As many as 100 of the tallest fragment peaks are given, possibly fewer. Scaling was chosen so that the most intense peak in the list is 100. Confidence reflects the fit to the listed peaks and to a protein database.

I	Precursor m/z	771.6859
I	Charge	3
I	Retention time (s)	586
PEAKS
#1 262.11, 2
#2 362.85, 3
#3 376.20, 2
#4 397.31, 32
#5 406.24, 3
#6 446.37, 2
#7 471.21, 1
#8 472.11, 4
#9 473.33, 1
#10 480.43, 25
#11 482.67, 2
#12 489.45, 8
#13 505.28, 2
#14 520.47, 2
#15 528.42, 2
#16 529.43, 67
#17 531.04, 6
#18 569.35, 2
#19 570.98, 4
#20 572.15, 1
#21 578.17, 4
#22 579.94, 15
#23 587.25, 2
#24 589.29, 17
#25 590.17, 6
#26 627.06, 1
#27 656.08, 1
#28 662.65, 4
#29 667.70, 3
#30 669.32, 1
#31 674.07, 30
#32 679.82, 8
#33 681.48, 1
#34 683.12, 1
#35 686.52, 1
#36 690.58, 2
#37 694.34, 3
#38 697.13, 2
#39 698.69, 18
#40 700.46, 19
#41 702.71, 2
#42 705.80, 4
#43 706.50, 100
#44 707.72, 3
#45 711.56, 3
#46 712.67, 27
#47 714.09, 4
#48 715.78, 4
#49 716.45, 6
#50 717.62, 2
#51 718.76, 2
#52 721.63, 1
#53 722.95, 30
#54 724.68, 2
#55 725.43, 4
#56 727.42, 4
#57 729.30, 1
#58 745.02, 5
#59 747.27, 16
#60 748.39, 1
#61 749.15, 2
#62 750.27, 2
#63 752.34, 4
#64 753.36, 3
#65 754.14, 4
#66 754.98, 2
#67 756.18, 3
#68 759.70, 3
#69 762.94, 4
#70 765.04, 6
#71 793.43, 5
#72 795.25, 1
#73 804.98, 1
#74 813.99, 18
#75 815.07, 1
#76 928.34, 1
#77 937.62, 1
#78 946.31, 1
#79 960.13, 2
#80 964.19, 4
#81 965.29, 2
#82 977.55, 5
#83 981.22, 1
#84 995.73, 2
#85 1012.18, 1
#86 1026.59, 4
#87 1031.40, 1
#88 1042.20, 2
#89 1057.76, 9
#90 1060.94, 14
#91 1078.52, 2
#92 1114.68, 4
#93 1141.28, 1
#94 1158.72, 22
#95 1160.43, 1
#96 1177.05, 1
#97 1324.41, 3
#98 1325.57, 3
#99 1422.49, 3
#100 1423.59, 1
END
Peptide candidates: {"[+229.1629]-K[+229.1629]HS[+79.9663]PS[+79.9663]PPPPT[+79.9663]PTESR": "very strong"}
Error: -2.2 ppm | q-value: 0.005 | Source protein: SWI/SNF complex subunit SMARCC1 (SMARCC1, Q92922) | Taxon: Homo sapiens | Residues whose order the peaks leave open: K1-H2, P6-T10, P11-E13, S14-R15
Marked peaks: 262.11 y2+, 589.29 y5+, 1158.72 y10+, 579.94 y10++, 1325.57 y11+, 1422.49 y12+, 362.85 b2++, 1026.59 b13++, 752.34 y6-H2O+, 706.50 b2-H2O+, 793.43 b3-H3PO4+, 397.31 b3-H3PO4++, 1057.76 b5-H3PO4+, 529.43 b5-H3PO4++, 813.99 b10-H3PO4++, 977.55 b13-H3PO4++, 1060.94 b14-H2O++, 590.17 y5+ iso1, 1423.59 y12+ iso1

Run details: Species: Homo sapiens. Conditions of this sample: strain: HEK293T; material: cells; extract: phosphopeptide enrichment (Fe-NTA); fraction: 3. Proteolysis: trypsin. The measurements used Orbitrap Fusion Lumos as the mass spectrometer and CID for fragmentation. Fragment tolerance: 0.5 m/z.